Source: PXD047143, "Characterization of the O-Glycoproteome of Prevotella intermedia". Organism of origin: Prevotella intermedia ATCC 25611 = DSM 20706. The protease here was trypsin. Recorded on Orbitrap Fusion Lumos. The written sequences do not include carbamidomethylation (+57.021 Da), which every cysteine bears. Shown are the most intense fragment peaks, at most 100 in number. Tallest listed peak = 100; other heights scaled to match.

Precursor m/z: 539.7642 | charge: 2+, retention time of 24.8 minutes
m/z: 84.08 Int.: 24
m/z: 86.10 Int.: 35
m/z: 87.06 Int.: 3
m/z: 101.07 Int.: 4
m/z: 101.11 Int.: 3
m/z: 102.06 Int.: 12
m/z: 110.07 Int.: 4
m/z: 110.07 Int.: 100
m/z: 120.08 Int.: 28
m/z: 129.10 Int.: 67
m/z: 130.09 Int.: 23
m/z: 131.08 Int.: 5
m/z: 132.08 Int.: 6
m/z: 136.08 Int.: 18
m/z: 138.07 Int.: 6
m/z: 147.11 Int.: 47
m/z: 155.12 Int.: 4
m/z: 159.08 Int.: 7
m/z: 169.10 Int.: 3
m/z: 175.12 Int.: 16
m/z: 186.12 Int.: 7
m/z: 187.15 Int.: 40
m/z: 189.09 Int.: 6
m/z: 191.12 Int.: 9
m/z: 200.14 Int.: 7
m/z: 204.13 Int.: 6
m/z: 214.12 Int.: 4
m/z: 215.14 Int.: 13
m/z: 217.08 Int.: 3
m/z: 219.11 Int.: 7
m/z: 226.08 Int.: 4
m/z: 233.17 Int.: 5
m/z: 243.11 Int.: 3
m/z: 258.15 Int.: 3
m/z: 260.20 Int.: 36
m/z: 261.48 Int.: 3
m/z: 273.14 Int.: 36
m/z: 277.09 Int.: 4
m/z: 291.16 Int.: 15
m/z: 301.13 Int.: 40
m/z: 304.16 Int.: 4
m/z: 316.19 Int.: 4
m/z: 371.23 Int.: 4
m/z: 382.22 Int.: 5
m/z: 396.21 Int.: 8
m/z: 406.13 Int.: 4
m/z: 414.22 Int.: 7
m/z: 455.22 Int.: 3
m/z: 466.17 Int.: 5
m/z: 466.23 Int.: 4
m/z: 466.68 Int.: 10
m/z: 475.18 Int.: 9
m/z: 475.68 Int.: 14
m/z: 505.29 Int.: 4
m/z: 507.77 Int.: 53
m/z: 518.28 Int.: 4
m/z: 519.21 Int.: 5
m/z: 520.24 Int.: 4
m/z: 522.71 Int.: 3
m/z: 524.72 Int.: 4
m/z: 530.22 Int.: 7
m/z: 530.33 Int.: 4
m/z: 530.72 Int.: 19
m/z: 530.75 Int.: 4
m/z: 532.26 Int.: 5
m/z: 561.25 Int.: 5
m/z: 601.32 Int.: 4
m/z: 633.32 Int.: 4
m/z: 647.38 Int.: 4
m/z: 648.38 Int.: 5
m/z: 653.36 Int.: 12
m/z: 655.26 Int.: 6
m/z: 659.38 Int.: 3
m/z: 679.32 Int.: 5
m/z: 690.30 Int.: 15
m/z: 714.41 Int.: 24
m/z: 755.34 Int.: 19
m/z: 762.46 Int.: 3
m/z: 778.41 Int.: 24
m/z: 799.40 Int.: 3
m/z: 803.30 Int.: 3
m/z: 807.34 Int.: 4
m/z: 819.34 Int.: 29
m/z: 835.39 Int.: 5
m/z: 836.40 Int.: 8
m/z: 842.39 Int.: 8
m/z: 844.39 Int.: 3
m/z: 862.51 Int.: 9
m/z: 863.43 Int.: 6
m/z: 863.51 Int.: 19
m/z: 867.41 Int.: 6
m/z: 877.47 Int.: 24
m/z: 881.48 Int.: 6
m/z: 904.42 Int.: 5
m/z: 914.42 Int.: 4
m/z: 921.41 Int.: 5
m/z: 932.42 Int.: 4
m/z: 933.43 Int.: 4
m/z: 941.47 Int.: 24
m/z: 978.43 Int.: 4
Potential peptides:
1. HYLM(ox)EEIK (99%)
Modifications: oxidation on M4
Formula: C48H75N11O15S
Calculated monoisotopic mass: 1077.5165 Da
Mass error: -2.4 ppm
Explained intensity: 59%
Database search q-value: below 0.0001
Neutral mass: 1077.514 Da
Assigned peaks: Imm-K-NH3 = 84.08 | Imm-L/I = 86.10 | Imm-K = 101.11 | Imm-E = 102.06 | Imm-H = 110.07 | y1-H2O+ = 129.10 | y1-NH3+ = 130.09 | Imm-Y = 136.08 | y1+ = 147.11 | y2+ = 260.20 | a2+ = 273.14 | b2+ = 301.13 | y3-H2O+ = 371.23 | b3-H2O+ = 396.21 | internal M(ox)EE = 406.13 | b3+ = 414.22 | parent-CH4SO++ = 507.77 | y4+ = 518.28 | internal LM(ox)EE = 519.21 | b4+ = 561.25 | y5-CH4SO+ = 601.32 | b5+ = 690.30 | y6-CH4SO+ = 714.41 | b6-CH4SO+ = 755.34 | y6+ = 778.41 | b6+ = 819.34 | y7-CH4SO+ = 877.47 | b7+ = 932.42 | b7+ isotope = 933.43 | y7+ = 941.47